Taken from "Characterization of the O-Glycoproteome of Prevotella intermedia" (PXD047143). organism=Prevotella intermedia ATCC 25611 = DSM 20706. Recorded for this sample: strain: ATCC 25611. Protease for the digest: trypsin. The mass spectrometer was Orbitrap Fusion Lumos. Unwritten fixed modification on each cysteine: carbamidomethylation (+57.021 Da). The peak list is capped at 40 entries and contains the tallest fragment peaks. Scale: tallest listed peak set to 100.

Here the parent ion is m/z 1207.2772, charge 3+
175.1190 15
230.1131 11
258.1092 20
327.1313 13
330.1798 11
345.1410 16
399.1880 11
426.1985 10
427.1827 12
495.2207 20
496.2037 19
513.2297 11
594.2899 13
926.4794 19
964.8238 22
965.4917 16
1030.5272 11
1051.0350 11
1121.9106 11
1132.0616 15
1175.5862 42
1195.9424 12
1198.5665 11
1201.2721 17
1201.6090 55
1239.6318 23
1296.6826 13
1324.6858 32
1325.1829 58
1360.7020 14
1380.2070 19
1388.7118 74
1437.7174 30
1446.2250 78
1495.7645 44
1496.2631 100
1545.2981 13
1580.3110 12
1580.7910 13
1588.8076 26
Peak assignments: 175.1190 [y1] | 1132.0616 [y20++] | 1175.5862 [y21++] | 1239.6318 [y22++] | 1324.6858 [y24++] | 1388.7118 [y26++] | 1446.2250 [y27++] | 1495.7645 [y28++] | 1545.2981 [y29++] | 1588.8076 [y30++] | 258.1092 [b2] | 345.1410 [b3] | 1380.2070 [y26-NH3++] | 1437.7174 [y27-NH3++] | 1580.3110 [y30-NH3++] | 327.1313 [b3-H2O] | 426.1985 [b4-H2O] | 427.1827 [b4-NH3] | 513.2297 [b5-H2O] | 230.1131 [a2] | 1201.2721 [p-H2O+++] | 1201.6090 [p-NH3+++] | 1325.1829 [y24++ 13C] | 1496.2631 [y28++ 13C]
Best match: QESVSVVN[Deamidated]GAGLKSYSVVVGSFGVRANAYNFQER (high)
Modified residues: deamidation on N8 | Formula: C159H247N45O52 | Theoretical neutral mass: 3618.8067 Da | Explained intensity: 77% | Bond coverage: 12 of 33 | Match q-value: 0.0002 | Order not shown by the fragments: Q1-E2, G9-A10, G11-L12, Y15-E33